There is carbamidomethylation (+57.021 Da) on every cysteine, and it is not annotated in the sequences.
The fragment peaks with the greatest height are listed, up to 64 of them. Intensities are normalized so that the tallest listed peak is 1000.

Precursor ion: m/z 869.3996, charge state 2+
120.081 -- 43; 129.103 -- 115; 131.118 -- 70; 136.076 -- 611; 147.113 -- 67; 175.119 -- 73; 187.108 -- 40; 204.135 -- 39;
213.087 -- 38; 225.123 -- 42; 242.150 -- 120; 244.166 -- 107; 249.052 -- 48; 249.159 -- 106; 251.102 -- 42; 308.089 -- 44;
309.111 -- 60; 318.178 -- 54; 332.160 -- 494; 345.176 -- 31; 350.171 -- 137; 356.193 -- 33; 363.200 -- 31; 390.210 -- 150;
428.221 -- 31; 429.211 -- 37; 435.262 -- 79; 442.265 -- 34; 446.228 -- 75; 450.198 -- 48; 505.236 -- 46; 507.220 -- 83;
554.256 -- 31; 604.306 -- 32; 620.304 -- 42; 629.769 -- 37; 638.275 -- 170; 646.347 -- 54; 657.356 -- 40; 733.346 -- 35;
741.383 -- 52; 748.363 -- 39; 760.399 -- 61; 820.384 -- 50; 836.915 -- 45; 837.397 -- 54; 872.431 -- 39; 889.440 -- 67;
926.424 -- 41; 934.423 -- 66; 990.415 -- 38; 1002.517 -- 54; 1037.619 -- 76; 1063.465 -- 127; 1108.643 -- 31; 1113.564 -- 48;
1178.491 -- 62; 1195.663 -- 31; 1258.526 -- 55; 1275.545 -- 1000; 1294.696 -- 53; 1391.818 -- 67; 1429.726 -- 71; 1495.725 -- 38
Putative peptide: VSYIPDENSEVDSQR
Match probability: 0.99
Close rivals: nothing close
Modified residues: none
Monoisotopic mass: 1736.7853 Da
Precursor error: -0.4 ppm
Matched intensity: 57%
Bond coverage: 12 of 14
Protein's organism: Danio rerio
Neutral mass: 1736.785 Da
Ion assignments:
mz,ion
175.119,y_1
390.210,y_3
505.236,y_4
604.306,y_5
733.346,y_6
820.384,y_7
934.423,y_8
1063.465,y_9
1178.491,y_10
1275.545,y_11
638.275,y_11(2+)
187.108,b_2
350.171,b_3
1258.526,y_11-NH3
629.769,y_11-NH3(2+)
332.160,b_3-H2O
213.087,internal PD
251.102,internal SY
136.076,imm Y
Probably mixed in: LQNSYQLENSLQNGK, charge 2, m/z 868.44; its peaks: y_1 147.113, y_2 204.135, b_2 242.150, y_3 318.178, b_3 356.193, y_7 760.399, y_8 889.440, y_9 1002.517

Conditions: Sample from Danio rerio. Sample conditions: material: whole brain homogenate. Proteolysis was carried out with trypsin. Run on Q Exactive.